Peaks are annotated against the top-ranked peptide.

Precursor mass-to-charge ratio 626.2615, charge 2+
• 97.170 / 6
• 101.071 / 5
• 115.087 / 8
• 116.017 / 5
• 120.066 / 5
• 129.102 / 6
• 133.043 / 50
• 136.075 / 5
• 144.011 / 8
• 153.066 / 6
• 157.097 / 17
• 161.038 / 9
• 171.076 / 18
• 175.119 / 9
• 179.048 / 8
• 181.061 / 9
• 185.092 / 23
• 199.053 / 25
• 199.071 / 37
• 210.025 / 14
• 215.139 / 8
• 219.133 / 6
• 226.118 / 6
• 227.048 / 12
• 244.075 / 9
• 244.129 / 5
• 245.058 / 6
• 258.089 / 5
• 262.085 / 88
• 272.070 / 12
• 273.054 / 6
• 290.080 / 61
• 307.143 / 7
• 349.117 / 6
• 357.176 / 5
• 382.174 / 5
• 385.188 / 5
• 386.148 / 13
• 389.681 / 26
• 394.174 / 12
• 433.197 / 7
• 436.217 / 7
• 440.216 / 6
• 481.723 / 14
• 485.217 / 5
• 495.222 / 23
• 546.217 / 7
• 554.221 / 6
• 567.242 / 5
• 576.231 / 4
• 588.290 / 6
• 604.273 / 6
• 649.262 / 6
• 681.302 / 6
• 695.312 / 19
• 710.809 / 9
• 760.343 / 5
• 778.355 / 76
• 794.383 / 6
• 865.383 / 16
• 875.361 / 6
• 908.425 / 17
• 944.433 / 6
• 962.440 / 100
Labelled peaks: 129.102 (y1-H2O); 133.043 (a1); 157.097 (int PS-CO); 185.092 (int PS); 262.085 (a2); 272.070 (b2-H2O); 290.080 (b2); 307.143 (y2); 349.117 (int TSC(cam)); 385.188 (int PWT); 389.681 (y6++); 394.174 (y3); 433.197 (y7++); 481.723 (y8++); 495.222 (y4); 681.302 (y5); 760.343 (y6-H2O); 778.355 (y6); 865.383 (y7); 944.433 (y8-H2O); 962.440 (y8)
Suggested sequence: C(cam)EPSPWTSC(cam)K, confident, 99%
Modifications: carbamidomethylation on C1 and carbamidomethylation on C9
Molecular formula: C52H78N14O18S2
Precursor mass error: +2.0 ppm
Backbone bonds with an ion: 7 of 9
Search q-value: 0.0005
Protein match: Keratin, type I cytoskeletal 39 (KRT39, Q6A163)
Observed mass: 1250.508 Da

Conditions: The sample material stems from Homo sapiens. The protease here was trypsin. Fragmentation by HCD; spectra measured on Q Exactive.